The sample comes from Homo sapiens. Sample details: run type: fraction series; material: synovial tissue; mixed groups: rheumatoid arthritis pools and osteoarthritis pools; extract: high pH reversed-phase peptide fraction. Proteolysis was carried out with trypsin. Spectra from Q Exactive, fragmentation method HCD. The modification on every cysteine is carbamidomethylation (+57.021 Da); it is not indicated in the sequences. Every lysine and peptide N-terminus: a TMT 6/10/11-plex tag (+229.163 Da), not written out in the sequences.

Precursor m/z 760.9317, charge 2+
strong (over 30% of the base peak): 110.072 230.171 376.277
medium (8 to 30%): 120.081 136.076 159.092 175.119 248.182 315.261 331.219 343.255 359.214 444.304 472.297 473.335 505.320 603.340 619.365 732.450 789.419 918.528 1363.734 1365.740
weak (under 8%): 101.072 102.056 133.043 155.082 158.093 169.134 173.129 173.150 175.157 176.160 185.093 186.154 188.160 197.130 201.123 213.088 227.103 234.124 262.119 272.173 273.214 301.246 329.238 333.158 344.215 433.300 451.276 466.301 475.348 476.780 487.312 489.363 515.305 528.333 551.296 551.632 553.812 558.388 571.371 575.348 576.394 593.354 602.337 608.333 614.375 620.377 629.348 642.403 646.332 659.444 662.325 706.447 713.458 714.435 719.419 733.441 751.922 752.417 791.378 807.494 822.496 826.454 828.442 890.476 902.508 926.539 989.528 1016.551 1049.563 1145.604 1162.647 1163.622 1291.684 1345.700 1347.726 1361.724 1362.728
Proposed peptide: ELMWLNEK
How sure: 0.99
Elemental formula: C64[13C]8H115N13[15N]2O18S; Theoretical neutral mass: 1519.8474 Da; Explained intensity: 46%; Backbone bonds with an ion: 7 of 7; Protein match: Plectin (PLEC, Q15149); Precursor neutral mass: 1519.849 Da; Order taken from the database: none
Identified fragments: 376.277 -> y1, 505.320 -> y2, 619.365 -> y3, 732.450 -> y4, 918.528 -> y5, 1049.563 -> y6, 1162.647 -> y7, 359.214 -> b1, 472.297 -> b2, 603.340 -> b3, 789.419 -> b4, 902.508 -> b5, 1016.551 -> b6, 1145.604 -> b7, 487.312 -> y2-H2O, 602.337 -> y3-NH3, 714.435 -> y4-H2O, 331.219 -> a1, 444.304 -> a2, 575.348 -> a3, 751.922 -> p-H2O++, 752.417 -> p-NH3++, 102.056 -> imm(E), 159.092 -> imm(W), 230.171 -> cleaved tag